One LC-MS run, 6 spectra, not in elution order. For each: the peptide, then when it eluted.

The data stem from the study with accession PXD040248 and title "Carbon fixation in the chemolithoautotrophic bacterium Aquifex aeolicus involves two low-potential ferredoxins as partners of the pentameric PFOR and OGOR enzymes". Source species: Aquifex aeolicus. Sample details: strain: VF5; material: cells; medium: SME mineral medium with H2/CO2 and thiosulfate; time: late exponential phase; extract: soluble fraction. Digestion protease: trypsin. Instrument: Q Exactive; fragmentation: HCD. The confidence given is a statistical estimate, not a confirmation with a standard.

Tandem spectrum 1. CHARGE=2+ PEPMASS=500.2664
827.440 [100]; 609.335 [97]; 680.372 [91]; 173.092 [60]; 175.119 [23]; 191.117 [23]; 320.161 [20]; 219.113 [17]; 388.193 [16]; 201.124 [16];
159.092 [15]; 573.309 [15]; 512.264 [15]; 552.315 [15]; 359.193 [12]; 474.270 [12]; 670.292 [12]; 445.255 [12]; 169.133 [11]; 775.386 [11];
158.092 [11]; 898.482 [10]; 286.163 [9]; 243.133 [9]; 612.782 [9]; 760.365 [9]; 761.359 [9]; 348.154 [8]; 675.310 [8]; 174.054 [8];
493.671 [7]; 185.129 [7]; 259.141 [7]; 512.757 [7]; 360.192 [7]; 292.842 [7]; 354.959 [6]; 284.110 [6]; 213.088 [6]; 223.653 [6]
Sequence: TAFAGYLTR (confidence 99%)
Annotated peaks: {"158.092": "y1-NH3", "173.092": "b2", "175.119": "y1", "191.117": "AF-CO internal", "219.113": "AF internal", "259.141": "y2-NH3", "320.161": "b3", "552.315": "y4", "609.335": "y5", "680.372": "y6", "827.440": "y7", "898.482": "y8"}
Retention time: 80.6 min

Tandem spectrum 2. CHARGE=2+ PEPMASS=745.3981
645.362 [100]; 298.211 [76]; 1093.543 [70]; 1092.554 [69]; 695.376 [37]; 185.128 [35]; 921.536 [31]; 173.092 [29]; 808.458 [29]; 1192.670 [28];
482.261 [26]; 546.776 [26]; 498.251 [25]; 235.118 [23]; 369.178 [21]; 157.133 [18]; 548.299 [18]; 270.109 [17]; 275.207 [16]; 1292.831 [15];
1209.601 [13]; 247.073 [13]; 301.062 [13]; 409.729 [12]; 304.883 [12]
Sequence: AEPGDVILFSADKK (confidence 99%)
Annotated peaks: {"173.092": "a2", "270.109": "PGD internal", "275.207": "y2", "369.178": "PGDV internal", "482.261": "PGDVI internal", "548.299": "y5", "645.362": "y12(2+)", "695.376": "y6", "808.458": "y7", "921.536": "y8", "1192.670": "y11"}
Retention time: 86.9 min

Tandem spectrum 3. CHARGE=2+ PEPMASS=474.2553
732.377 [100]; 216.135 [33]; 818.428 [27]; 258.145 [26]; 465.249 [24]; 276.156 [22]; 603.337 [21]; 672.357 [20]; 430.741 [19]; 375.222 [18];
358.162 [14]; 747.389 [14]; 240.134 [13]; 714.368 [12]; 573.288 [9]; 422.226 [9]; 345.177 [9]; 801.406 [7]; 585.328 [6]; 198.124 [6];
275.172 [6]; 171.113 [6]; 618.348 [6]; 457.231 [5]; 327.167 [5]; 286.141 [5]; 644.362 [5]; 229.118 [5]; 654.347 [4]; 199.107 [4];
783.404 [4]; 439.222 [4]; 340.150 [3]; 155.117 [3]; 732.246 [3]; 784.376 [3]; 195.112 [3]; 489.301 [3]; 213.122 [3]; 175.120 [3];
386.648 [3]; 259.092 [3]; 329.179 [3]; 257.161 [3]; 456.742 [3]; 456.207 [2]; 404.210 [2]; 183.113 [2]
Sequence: SKEEVVEK (confidence 99%)
Annotated peaks: {"198.124": "b2-H2O", "199.107": "b2-NH3", "216.135": "b2", "229.118": "EV internal", "258.145": "y2-H2O", "259.092": "EE internal", "276.156": "y2", "327.167": "b3-H2O", "340.150": "EEV-H2O internal", "345.177": "b3", "358.162": "EEV internal", "375.222": "y3", "422.226": "y7-NH3(2+)", "430.741": "y7(2+)", "456.207": "b4-H2O", "457.231": "EEVV internal", "465.249": "precursor-H2O(2+)", "573.288": "b5", "585.328": "y5-H2O", "603.337": "y5", "644.362": "a6", "654.347": "b6-H2O", "672.357": "b6", "714.368": "y6-H2O", "732.377": "y6", "784.376": "b7-NH3", "801.406": "b7"}
Retention time: 9.9 min

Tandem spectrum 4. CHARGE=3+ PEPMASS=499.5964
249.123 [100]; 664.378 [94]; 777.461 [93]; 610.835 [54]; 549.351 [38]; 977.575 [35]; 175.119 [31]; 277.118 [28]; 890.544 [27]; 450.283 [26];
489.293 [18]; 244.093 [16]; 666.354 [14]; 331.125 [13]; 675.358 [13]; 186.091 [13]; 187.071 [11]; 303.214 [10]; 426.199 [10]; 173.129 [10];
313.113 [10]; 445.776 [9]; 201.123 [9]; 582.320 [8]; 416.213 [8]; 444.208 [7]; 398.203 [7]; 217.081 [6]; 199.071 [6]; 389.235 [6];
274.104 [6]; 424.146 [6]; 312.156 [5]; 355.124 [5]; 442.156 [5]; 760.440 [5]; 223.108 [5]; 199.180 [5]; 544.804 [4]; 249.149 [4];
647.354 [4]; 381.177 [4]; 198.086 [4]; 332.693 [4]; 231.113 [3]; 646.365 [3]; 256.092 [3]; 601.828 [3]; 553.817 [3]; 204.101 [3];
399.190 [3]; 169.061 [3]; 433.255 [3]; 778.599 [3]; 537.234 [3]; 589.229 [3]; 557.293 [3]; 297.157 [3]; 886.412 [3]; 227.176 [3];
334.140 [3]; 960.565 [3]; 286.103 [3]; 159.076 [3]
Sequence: FEGGESLLDVFKR (confidence 99%)
Annotated peaks: {"159.076": "EG-CO internal", "169.061": "EG-H2O internal", "173.129": "SL-CO internal", "175.119": "y1", "187.071": "EG internal", "199.071": "ES-H2O internal", "199.180": "LL-CO internal", "201.123": "SL internal", "217.081": "ES internal", "227.176": "LL internal", "244.093": "EGG internal", "249.123": "a2", "256.092": "GES-H2O internal", "274.104": "GES internal", "277.118": "b2", "303.214": "y2", "331.125": "GGES internal", "332.693": "y5(2+)", "334.140": "b3", "389.235": "y6(2+)", "433.255": "y3-NH3", "445.776": "y7(2+)", "450.283": "y3", "489.293": "y8(2+)", "544.804": "y9-H2O(2+)", "549.351": "y4", "553.817": "y9(2+)", "582.320": "y10(2+)", "589.229": "b6-H2O", "601.828": "y11-H2O(2+)", "610.835": "y11(2+)", "646.365": "y5-H2O", "647.354": "y5-NH3", "664.378": "y5", "666.354": "y12-H2O(2+)", "675.358": "y12(2+)", "760.440": "y6-NH3", "777.461": "y6", "890.544": "y7", "977.575": "y8"}
Retention time: 126.1 min

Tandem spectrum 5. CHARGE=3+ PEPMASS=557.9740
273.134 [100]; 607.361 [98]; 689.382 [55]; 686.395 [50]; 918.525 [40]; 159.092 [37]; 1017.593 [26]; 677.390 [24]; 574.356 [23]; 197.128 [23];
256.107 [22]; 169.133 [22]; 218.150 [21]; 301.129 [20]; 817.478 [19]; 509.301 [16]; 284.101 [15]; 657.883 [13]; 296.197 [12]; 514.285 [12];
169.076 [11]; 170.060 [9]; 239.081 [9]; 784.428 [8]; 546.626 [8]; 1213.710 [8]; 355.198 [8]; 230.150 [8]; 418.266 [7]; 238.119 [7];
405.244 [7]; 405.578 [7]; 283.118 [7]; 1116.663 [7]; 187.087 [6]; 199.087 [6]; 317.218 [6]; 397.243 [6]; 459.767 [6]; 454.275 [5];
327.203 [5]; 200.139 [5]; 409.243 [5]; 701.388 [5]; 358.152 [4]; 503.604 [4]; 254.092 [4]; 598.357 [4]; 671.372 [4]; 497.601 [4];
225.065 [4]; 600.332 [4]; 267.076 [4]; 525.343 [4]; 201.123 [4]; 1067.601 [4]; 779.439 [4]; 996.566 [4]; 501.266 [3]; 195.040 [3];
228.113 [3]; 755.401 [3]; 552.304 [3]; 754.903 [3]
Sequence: NWGTPVVTKDGVTVAK (confidence 99%)
Annotated peaks: {"159.092": "Imm-W", "169.133": "PV-CO internal", "197.128": "PV internal", "200.139": "y2-H2O", "201.123": "y2-NH3", "218.150": "y2", "230.150": "TK internal", "273.134": "a2", "283.118": "b2-H2O", "284.101": "b2-NH3", "296.197": "PVV internal", "301.129": "b2", "317.218": "y3", "355.198": "GTPV internal", "358.152": "b3", "397.243": "TPVV internal", "409.243": "y8(2+)", "418.266": "y4", "459.767": "y9(2+)", "509.301": "y10(2+)", "525.343": "PVVTK internal", "552.304": "precursor-NH3(3+)", "574.356": "y6", "598.357": "y12-H2O(2+)", "607.361": "y12(2+)", "657.883": "y13(2+)", "671.372": "y7-H2O", "677.390": "y14-H2O(2+)", "686.395": "y14(2+)", "689.382": "y7", "779.439": "y15(2+)", "817.478": "y8", "918.525": "y9", "1017.593": "y10", "1116.663": "y11", "1213.710": "y12"}
Retention time: 79.1 min

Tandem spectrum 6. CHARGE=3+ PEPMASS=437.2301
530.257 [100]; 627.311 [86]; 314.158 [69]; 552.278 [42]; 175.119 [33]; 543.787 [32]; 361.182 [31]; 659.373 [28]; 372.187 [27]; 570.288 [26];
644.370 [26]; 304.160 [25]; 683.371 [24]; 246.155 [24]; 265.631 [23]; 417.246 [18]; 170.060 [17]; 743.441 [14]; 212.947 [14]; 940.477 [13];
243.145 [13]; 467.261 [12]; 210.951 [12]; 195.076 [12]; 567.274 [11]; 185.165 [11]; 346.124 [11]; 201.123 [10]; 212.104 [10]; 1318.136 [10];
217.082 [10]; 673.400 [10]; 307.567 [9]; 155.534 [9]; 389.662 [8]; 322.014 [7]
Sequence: NKEPTLPPEER (confidence 99%)
Annotated peaks: {"175.119": "y1", "243.145": "b2", "265.631": "y4(2+)", "304.160": "y2", "314.158": "y5(2+)", "372.187": "b3", "530.257": "y4", "552.278": "b5-H2O", "570.288": "b5", "627.311": "y5", "683.371": "b6"}
Retention time: 34.1 min